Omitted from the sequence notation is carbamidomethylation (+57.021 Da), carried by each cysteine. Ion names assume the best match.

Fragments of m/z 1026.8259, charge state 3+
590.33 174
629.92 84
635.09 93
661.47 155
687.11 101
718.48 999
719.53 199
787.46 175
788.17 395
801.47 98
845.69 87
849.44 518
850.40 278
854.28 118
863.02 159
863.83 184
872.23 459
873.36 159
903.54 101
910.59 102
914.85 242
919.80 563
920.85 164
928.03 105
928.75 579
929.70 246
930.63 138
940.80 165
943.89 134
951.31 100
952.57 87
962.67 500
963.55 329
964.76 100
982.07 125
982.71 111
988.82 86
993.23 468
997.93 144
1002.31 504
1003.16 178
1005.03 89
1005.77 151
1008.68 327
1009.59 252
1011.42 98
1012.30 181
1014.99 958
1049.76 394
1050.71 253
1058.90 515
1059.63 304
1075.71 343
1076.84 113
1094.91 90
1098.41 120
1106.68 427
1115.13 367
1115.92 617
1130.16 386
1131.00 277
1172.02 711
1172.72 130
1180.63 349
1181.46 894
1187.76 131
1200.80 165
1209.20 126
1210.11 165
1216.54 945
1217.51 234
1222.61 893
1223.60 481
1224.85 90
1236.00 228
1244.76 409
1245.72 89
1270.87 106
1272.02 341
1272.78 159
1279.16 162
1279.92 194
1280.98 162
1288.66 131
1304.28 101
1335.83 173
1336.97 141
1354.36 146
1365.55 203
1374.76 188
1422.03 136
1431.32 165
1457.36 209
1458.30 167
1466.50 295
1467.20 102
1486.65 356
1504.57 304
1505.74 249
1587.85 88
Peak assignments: 590.33 [y6], 661.47 [y7 +A], 718.48 [y8 +G], 849.44 [y9 +M], 962.67 [y10 +I], 1075.71 [y11 +I], 1222.61 [y12 +F], 1335.83 [y13 +I], 952.57 [y18^2], 1094.91 [y20^2 +FH], 1130.16 [y21^2 +A], 1187.76 [y22^2 +D], 1216.54 [y23^2 +G], 1504.57 [b13], 872.23 [b15^2 +TH], 928.75 [b16^2 +I], 1002.31 [b17^2 +F], 1058.90 [b18^2 +I], 1115.13 [b19^2 +I], 1180.63 [b20^2 +M], 1209.20 [b21^2 +G], 1244.76 [b22^2 +A], 801.47 [b7-18], 787.46 [y15^2 or b20^3], 719.53 [y8 13C], 850.40 [y9 13C], 963.55 [y10 13C], 1076.84 [y11 13C], 1223.60 [y12 13C], 1336.97 [y13 13C], 1505.74 [b13 13C]
Interpretation: EELFQGDAFHQSDTHIFIIMGASGDLAK selected as M+1
Confidence in the match: more likely than not, 70%
Other possibilities: EELFQGDAFHQ[Deamidated]SDTHIFIIMGASGDLAK (less likely, 10%); EELFQ[Deamidated]GDAFHQSDTHIFIIMGASGDLAK (less likely, 5%)
Protein: Glucose-6-phosphate 1-dehydrogenase (G6PD, P11413)

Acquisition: The sample material stems from Homo sapiens. Conditions of this sample: strain: HEK293T; material: Flag-immunopurified G6PD from cells; genotype: G6PD site-specific acetyl-lysine K95; extract: in-gel trypsin digest of G6PD band. Proteolysis was carried out with trypsin. How were the spectra acquired? On LTQ Orbitrap, using CID. The fragment scans are low resolution (about ±0.5 m/z).